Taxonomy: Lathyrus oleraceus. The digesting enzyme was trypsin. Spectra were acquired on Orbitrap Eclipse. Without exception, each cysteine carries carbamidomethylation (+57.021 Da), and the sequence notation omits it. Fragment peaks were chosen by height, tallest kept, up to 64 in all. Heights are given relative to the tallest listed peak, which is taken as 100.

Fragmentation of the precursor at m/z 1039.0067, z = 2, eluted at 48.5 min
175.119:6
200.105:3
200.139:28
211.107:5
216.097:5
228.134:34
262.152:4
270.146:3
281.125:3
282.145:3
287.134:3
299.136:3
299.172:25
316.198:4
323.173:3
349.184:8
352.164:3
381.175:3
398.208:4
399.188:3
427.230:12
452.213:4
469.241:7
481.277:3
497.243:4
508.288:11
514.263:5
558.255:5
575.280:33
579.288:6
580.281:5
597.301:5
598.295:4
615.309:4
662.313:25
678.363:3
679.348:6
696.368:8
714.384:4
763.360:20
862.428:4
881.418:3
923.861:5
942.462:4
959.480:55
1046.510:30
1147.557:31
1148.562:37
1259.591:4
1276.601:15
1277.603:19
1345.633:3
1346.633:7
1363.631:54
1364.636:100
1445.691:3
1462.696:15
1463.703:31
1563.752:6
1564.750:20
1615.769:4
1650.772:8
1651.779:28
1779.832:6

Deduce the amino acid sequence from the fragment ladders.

Neutral mass 2075.999 Da (precursor m/z 1039.0067, 2+).

Take water plus a proton (19.018) as the start and read the y series from the C-terminus:
y1 175.119: +156.101 = R
y2 262.152: +87.033 = S
y3 349.184: +87.032 = S
y5 575.280: +226.096 = a gap that fits E + P (order open)
y6 662.313: +87.033 = S
y7 763.360: +101.047 = T
y8 862.428: +99.068 = V
y9 959.480: +97.052 = P
y10 1046.510: +87.030 = S
y11 1147.557: +101.047 = T
y12 1276.601: +129.044 = E
y13 1363.631: +87.030 = S
y14 1462.696: +99.065 = V
y15 1563.752: +101.056 = T
y16 1650.772: +87.020 = S
Subtracting the last y ion from MH+: 426.23 = a gap that this step does not resolve

b series, N-terminal residue first, counted from a proton (1.007):
b2 228.134: +227.127 = a gap that fits A + R, or L/I + N, or Q + V (order open)
b3 299.172: +71.038 = A
b4 427.230: +128.058 = Q
b5 514.263: +87.033 = S
b6 615.309: +101.046 = T
b7 714.384: +99.075 = V

What the steps support is <227.127>AQSTVSETSPVTS<226.096>SSR; they leave the rest open.

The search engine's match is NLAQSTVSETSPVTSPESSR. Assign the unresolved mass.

227.127: NL, 227.127 by calculation
226.096: PE, 226.095 by calculation
Calculated mass 2075.997 Da; observed 2075.999 Da.

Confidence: 99%
Peaks accounted for: y1 = 175.119, int. AQ = 200.105, a2 = 200.139, b2-NH3 = 211.107, int. QS = 216.097, b2 = 228.134, y2 = 262.152, b3-NH3 = 282.145, int. AQS = 287.134, b3 = 299.172, y3 = 349.184, b4 = 427.230, b5 = 514.263, y5-NH3 = 558.255, y5 = 575.280, b6-H2O = 597.301, b6 = 615.309, y6 = 662.313, b7-H2O = 696.368, b7 = 714.384, y7 = 763.360, y8 = 862.428, y17-NH3++ = 881.418, y9-NH3 = 942.462, y9 = 959.480, y10 = 1046.510, y11 = 1147.557, y11 isotope = 1148.562, y12 = 1276.601, y12 isotope = 1277.603, y13-H2O = 1345.633, y13 = 1363.631, y14 = 1462.696, y15 = 1563.752, y16 = 1650.772